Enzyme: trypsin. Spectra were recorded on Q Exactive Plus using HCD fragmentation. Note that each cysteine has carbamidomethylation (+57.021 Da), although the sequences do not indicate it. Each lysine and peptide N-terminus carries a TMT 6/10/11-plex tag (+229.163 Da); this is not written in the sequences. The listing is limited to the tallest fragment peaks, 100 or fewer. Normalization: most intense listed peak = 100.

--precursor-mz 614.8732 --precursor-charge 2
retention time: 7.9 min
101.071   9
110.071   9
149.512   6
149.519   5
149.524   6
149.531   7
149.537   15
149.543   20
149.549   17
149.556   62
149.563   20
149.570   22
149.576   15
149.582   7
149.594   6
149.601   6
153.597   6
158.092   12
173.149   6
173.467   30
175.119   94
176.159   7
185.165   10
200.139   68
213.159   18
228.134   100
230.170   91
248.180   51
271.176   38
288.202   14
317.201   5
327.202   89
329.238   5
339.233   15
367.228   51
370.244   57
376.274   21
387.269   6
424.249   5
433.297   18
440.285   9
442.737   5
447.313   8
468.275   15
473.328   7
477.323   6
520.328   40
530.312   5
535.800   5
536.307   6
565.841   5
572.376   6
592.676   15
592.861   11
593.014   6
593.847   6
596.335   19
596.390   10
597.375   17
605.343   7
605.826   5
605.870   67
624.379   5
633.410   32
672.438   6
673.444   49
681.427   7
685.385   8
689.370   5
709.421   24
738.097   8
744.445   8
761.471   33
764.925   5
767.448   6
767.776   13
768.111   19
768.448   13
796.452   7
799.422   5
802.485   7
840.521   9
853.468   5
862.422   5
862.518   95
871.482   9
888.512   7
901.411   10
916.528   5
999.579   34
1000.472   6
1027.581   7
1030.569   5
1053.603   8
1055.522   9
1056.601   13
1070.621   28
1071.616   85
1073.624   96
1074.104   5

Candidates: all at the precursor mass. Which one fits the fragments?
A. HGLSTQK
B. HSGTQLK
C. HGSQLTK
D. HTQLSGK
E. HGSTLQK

Option D, HTQLSGK. The counts of b and y ions that match are 6 for A, 4 for B, 6 for C, 12 for D and 5 for E.

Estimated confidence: secure, 99%
Fragment annotation: 101.071 (immonium Q), 110.071 (immonium H), 230.170 (tag ion), 339.233 (a1), 367.228 (b1), 376.274 (y1), 433.297 (y2), 440.285 (a2), 468.275 (b2), 520.328 (y3), 596.335 (b3), 605.870 (p-18^2), 633.410 (y4), 681.427 (a4), 709.421 (b4), 744.445 (y5-17), 761.471 (y5), 796.452 (b5), 853.468 (b6), 862.518 (y6)